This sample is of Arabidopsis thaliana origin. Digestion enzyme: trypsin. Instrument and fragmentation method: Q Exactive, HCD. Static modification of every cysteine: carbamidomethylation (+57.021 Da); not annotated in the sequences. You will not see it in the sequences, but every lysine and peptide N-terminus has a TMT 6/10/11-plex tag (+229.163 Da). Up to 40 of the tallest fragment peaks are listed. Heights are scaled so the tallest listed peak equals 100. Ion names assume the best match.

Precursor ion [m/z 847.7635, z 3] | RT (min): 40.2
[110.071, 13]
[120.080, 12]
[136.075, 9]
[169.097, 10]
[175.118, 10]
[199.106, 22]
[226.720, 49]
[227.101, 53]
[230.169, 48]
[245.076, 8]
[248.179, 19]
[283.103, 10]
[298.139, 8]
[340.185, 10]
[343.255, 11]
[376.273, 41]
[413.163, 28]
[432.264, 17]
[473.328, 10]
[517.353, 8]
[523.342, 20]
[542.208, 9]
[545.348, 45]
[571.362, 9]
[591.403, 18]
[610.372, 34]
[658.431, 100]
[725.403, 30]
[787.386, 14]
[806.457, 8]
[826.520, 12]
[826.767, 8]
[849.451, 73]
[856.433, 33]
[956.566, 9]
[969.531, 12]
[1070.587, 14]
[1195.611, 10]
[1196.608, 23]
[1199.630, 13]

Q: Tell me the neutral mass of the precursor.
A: M = (m/z − 1.00728) × 3 = 2540.269 Da.

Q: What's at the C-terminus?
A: That is lysine (K).

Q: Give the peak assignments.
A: 376.27 -> y1, 523.34 -> y2, 610.37 -> y3, 725.40 -> y4, 856.43 -> y5, 969.53 -> y6, 1195.61 -> y8, 432.26 -> b2, 545.35 -> b3, 658.43 -> b4, 826.52 -> b6, 1070.59 -> b8, 1199.63 -> b9, 517.35 -> a3, 169.10 -> int(PA), 199.11 -> int(PE-CO), 227.10 -> int(PE), 245.08 -> int(ED), 298.14 -> int(PAE), 340.19 -> int(PEI), 413.16 -> int(PAED), 542.21 -> int(PAEDE), 120.08 -> F immonium, 230.17 -> tag ion

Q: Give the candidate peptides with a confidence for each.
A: TTILPAEDEM(ox)PEIMDSFK
Estimated confidence: 0.99